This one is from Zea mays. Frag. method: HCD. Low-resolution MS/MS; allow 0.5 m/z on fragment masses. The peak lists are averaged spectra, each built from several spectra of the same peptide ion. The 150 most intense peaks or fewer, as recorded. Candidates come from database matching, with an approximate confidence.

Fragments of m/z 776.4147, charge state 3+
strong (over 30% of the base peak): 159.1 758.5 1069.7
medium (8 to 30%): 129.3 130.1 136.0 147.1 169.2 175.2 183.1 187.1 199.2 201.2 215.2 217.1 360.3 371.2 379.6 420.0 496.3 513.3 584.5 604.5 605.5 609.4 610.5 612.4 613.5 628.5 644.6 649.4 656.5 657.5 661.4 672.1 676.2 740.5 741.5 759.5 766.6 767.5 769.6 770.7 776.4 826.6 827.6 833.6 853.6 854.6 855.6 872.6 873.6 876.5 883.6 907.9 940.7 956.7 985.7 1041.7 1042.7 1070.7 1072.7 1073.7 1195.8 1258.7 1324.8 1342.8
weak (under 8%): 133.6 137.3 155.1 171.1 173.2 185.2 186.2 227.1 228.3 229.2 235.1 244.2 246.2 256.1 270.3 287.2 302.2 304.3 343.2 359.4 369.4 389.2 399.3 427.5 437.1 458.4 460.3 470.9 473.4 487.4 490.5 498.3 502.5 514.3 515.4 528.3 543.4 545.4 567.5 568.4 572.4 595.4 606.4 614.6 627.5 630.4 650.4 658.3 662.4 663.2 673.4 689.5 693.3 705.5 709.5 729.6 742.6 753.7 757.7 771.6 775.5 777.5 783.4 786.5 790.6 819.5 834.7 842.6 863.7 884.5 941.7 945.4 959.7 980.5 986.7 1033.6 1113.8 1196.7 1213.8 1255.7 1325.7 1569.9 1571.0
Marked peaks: 129.3: y1-H2O, 147.1: y1, 159.1: immonium W, 229.2: y2-NH3, 246.2: y2, 304.3: b2, 360.3: y3, 470.9: b10^2, 543.4: b5, 604.5: y5, 605.5: y5+i, 628.5: b12^2 or a6, 656.5: b6, 657.5: b6+i, 661.4: y6, 662.4: y6+i, 672.1: b13^2, 740.5: y7-H2O, 758.5: y7, 759.5: y7+i, 769.6: b7, 770.7: b7+i, 826.6: b8, 853.6: b17-H2O^2, 855.6: a9 or y8-NH3, 872.6: y8, 873.6: y8+i, 883.6: b9, 884.5: b9+i, 940.7: b10, 941.7: b10+i, 985.7: y9, 986.7: y9+i, 1041.7: b20^2, 1069.7: b11, 1070.7: b11+i, 1072.7: y10, 1073.7: y10+i, 1255.7: b12, 1258.7: y11, 1324.8: b13-H2O, 1342.8: b13, 1569.9: b15, 1571.0: b15+i
Best hit: FRAPALLGGGEWSLNPGPFNVK (very strong)
Monoisotopic mass: 2326.2222 Da | Intensity explained: 44% | Cleavages seen: 17 of 21 | Order not shown by the fragments: F1-R2, A3-A5, P18-F19